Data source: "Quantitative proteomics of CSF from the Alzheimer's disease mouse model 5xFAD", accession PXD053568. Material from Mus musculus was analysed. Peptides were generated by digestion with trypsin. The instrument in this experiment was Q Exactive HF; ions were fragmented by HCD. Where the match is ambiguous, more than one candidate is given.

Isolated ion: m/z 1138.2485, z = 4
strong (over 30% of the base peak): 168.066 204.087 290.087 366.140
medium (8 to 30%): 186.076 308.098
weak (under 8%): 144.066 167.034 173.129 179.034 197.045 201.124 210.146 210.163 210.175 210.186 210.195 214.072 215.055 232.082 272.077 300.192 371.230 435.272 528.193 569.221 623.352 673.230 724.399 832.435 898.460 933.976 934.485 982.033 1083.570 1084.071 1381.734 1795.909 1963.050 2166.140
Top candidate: TVVAPSTEGGLN[+2585.8996]LTSTFLR picked at isotope +1 (90%)
Chemical formula: C184H302N30O101 | Intensity explained: 81% | Cleavages seen: 6 of 18 | Organism: Mus musculus
Assignments: 144.066 HexNAc fragment; 168.066 HexNAc-2H2O; 173.129 a(2); 186.076 HexNAc-H2O; 201.124 b(2); 204.087 HexNAc; 290.087 NeuGc-H2O; 300.192 b(3); 308.098 NeuGc; 366.140 HexHexNAc; 371.230 b(4); 435.272 y(3); 528.193 Hex2HexNAc; 623.352 y(5); 724.399 y(6); 832.435 y(16)^2; 982.033 Y0^2; 1083.570 Y1^2; 1084.071 Y1^2 iso1; 1963.050 Y0; 2166.140 Y1